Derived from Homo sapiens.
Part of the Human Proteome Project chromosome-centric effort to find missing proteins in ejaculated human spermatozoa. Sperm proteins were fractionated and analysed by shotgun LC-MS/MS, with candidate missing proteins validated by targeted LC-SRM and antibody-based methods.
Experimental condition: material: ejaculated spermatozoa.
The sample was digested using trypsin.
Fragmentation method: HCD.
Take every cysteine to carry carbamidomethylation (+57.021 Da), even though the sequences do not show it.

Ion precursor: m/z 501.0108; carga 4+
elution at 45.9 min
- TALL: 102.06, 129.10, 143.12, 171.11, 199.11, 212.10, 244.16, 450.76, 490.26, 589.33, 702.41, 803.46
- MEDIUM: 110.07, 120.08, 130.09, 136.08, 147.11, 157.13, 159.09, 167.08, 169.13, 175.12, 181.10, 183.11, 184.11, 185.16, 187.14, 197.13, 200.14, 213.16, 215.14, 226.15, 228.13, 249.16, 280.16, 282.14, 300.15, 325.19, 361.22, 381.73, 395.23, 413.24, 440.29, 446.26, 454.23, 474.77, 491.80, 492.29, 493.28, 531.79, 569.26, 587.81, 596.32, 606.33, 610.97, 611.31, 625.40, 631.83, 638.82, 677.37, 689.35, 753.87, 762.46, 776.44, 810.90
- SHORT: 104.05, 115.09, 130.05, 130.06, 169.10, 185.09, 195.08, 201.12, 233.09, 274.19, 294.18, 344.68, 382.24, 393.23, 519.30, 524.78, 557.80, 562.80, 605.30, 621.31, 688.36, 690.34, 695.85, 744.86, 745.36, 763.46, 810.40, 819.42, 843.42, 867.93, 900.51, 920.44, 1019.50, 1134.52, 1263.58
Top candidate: GIPNIEDAENWHGKPVPK
Match confidence: 99%
Lower-ranked matches: -
PTMs: none; Elemental formula: C90H137N25O27; Calculated mass: 2000.0116 Da; Precursor mass error: +1.3 ppm; Taxon: Homo sapiens; Residues the ladder does not order: G1-I2, P3-I5, G13-K14, P15-V16
What each peak is: 147.11 is y_1 +K | 244.16 is y_2 +P | 440.29 is y_4 +PV | 625.40 is y_6 +GK | 762.46 is y_7 +H | 381.73 is y_7 2+ | 474.77 is y_8 2+ +W | 531.79 is y_9 2+ +N | 596.32 is y_10 2+ +E | 631.83 is y_11 2+ +A | 689.35 is y_12 2+ +D | 753.87 is y_13 2+ +E | 610.97 is y_16 3+ +PNI | 171.11 is b_2 +GI | 810.40 is b_8 | 129.10 is y_1-H2O | 130.09 is y_1-NH3 | 226.15 is y_2-H2O | 744.86 is y_13-H2O 2+ | 745.36 is y_13-NH3 2+ | 606.33 is b_6-H2O | 143.12 is a_2 | 294.18 is internal PVP | 325.19 is internal IPN | 382.24 is internal GKPV | 454.23 is internal PNIE | 569.26 is internal PNIED | 102.06 is immonium E | 110.07 is immonium H | 159.09 is immonium W | 611.31 is y_16 3+ iso1